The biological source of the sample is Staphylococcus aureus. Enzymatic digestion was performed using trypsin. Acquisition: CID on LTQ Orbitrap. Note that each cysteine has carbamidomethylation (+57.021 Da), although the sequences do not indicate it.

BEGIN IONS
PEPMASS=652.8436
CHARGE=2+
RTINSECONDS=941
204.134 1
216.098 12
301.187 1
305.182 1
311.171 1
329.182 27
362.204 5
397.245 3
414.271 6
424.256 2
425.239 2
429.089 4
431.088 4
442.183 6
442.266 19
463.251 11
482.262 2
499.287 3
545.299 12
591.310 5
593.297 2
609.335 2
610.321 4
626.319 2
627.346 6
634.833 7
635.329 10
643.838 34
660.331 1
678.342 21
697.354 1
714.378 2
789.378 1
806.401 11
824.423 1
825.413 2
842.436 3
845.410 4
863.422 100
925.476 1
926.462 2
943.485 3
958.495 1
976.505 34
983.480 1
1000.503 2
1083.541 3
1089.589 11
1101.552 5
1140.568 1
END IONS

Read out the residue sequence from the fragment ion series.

The 2+ precursor at m/z 652.8436 corresponds to a neutral mass of 1303.673 Da.

Here is the y series, read from the C-terminus and starting from water plus a proton (19.018):
y2 204.134: +185.116 = possibly G + K
y3 305.182: +101.048 = T
y4 362.204: +57.022 = G
y5 463.251: +101.047 = T
y6 591.310: +128.059 = Q
y7 678.342: +87.032 = S
y8 806.401: +128.059 = Q
y9 863.422: +57.021 = G
y10 976.505: +113.083 = L/I
y11 1089.589: +113.084 = L/I
From: last y ion; to: whole peptide (MH+); difference: 215.09 = possibly N + T, or Q + S

b ladder, read from the N-terminal end, beginning with a proton (1.007):
b2 216.098: +215.091 = possibly N + T, or Q + S
b3 329.182: +113.084 = L/I
b4 442.266: +113.084 = L/I
b5 499.287: +57.021 = G
b6 627.346: +128.059 = Q
b7 714.378: +87.032 = S
b8 842.436: +128.058 = Q
b9 943.485: +101.049 = T
b10 1000.503: +57.018 = G
b11 1101.552: +101.049 = T
Spacing between the final b ion and MH+ minus water: 185.12 = possibly G + K

These steps get as far as [215.091 Da]LLGQSQTGT[185.116 Da], leaving the gaps open. Leu and Ile weigh the same, so both are written L.

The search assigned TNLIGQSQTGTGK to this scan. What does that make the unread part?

215.091 Da is TN, whose residues add up to 215.091.
185.116 Da is GK, whose residues add up to 185.116.
The peptide's calculated mass is 1303.673 Da.

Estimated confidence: secure
Marked peaks: 204.13 y2; 216.10 b2; 301.19 a3; 305.18 y3; 311.17 b3-H2O; 329.18 b3; 362.20 y4; 414.27 a4; 424.26 b4-H2O; 425.24 b4-NH3; 442.27 b4; 463.25 y5; 482.26 b5-NH3; 499.29 b5; 545.30 y11²⁺; 591.31 y6; 609.34 b6-H2O; 610.32 b6-NH3; 627.35 b6; 643.84 p-H2O²⁺; 660.33 y7-H2O; 678.34 y7; 697.35 b7-NH3; 714.38 b7; 789.38 y8-NH3; 806.40 y8; 824.42 b8-H2O; 825.41 b8-NH3; 842.44 b8; 845.41 y9-H2O; 863.42 y9; 925.48 b9-H2O; 926.46 b9-NH3; 943.49 b9; 958.50 y10-H2O; 976.51 y10; 983.48 b10-NH3; 1000.50 b10; 1083.54 b11-H2O; 1089.59 y11; 1101.55 b11; 1140.57 b12-H2O